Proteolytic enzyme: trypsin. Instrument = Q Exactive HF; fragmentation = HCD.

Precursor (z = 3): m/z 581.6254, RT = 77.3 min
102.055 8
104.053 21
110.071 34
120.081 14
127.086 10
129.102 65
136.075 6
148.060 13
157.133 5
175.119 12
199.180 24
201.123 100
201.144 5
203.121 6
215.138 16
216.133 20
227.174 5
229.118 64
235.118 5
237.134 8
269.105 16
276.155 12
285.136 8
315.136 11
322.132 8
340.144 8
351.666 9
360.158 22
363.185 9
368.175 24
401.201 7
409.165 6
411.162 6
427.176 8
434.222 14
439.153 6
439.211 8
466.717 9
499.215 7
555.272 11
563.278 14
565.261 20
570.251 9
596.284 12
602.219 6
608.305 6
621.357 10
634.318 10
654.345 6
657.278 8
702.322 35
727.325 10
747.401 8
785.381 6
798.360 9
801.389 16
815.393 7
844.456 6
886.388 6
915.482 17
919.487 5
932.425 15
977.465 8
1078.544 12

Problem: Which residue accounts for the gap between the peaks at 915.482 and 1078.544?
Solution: The distance between the peaks is 163.062, which fits the residue mass of tyrosine (Y), 163.063.

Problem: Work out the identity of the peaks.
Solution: 175.12 y1 | 915.48 y8 | 1078.54 y9 | 608.31 y10 2+ | 815.39 y14 2+ | 227.17 b2 | 570.25 b10-NH3 2+ | 199.18 a2 | 102.06 imm. E | 110.07 imm. H | 136.08 imm. Y

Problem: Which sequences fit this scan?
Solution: LIADDHYAQEEIAVR
Match confidence: 0.99
Other possibilities: none

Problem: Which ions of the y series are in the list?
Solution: y1, y8, y9, y10 and y14.

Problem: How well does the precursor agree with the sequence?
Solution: Using the theoretical m/z of 581.6284, one obtains an error of -5.2 ppm.